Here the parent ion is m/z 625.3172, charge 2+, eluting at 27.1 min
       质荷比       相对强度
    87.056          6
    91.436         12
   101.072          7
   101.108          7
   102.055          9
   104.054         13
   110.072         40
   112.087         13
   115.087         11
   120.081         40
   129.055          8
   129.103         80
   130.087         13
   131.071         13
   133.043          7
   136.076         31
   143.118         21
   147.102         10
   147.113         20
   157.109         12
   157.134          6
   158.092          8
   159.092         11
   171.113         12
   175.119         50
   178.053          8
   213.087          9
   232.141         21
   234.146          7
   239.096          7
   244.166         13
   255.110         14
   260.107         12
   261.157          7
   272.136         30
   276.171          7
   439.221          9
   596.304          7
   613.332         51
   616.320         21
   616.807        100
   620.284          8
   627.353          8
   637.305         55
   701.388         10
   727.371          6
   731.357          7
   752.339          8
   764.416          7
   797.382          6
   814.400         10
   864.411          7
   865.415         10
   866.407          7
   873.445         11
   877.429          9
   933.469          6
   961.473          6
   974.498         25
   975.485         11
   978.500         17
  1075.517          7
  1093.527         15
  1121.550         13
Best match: RDLIDNSFNR, firm, 99%
Mods: none
Elemental formula: C52H84N18O18
Mass error: -1.0 ppm
Backbone bonds with an ion: 8 of 9
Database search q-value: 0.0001
Species: Mus musculus
Order not shown by the fragments: I4-D5
Ion assignments: 87.056 Imm-N, 112.087 Imm-R-NH3, 120.081 Imm-F, 157.109 y1-H2O, 158.092 y1-NH3, 175.119 y1, 255.110 b2-NH3, 272.136 b2, 596.304 b5-NH3, 613.332 b5, 616.807 prec-NH3^2+, 620.284 y5-NH3, 637.305 y5, 727.371 b6, 797.382 b7-NH3, 814.400 b7, 865.415 y7, 961.473 b8, 978.500 y8, 1075.517 b9, 1093.527 y9

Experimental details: Source organism: Mus musculus. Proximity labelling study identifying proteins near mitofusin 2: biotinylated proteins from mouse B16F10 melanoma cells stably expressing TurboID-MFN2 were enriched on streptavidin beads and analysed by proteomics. Experimental condition: strain: B16F10; material: cells; genotype: stable expression of TurboID-MFN2; extract: streptavidin pull-down of biotinylated proteins. Enzyme used for proteolysis: trypsin. Instrument = Q Exactive; fragmentation = HCD.